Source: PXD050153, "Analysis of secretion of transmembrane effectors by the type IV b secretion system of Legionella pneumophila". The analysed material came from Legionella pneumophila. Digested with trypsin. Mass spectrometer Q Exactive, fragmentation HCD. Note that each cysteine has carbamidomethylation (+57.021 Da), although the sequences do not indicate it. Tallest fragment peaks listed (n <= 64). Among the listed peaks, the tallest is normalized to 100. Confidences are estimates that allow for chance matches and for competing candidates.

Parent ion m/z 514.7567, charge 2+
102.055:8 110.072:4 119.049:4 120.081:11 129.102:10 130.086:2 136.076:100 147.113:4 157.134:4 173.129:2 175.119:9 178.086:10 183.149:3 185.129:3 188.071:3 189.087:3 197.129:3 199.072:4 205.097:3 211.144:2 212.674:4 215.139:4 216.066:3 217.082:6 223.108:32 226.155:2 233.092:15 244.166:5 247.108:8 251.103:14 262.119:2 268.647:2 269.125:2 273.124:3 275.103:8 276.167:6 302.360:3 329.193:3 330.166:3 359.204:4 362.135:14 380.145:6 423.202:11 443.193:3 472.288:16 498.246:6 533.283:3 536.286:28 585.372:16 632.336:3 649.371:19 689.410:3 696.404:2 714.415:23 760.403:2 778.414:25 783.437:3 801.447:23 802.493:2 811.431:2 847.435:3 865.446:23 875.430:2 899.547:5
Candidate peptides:
* YSEILM[+15.9949]TR (prob. 99%)
Modified residues: oxidation on M6
Precursor mass error: -1.9 ppm
Share of listed intensity explained: 73%
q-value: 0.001
Precursor neutral mass: 1027.499 Da
Stretches of unproven order: none
Explained peaks: [(102.055, "Imm-E"), (136.076, "Imm-Y"), (175.119, "y1"), (189.087, "internal SE-CO"), (199.072, "internal SE-H2O"), (217.082, "internal SE"), (223.108, "a2"), (233.092, "b2-H2O"), (251.103, "b2"), (268.647, "y4(2+)"), (276.167, "y2"), (330.166, "internal SEI"), (359.204, "y3-CH4SO"), (362.135, "b3-H2O"), (380.145, "b3"), (423.202, "y3"), (472.288, "y4-CH4SO"), (536.286, "y4"), (585.372, "y5-CH4SO"), (649.371, "y5"), (714.415, "y6-CH4SO"), (760.403, "y6-H2O"), (778.414, "y6"), (801.447, "y7-CH4SO"), (847.435, "y7-H2O"), (865.446, "y7")]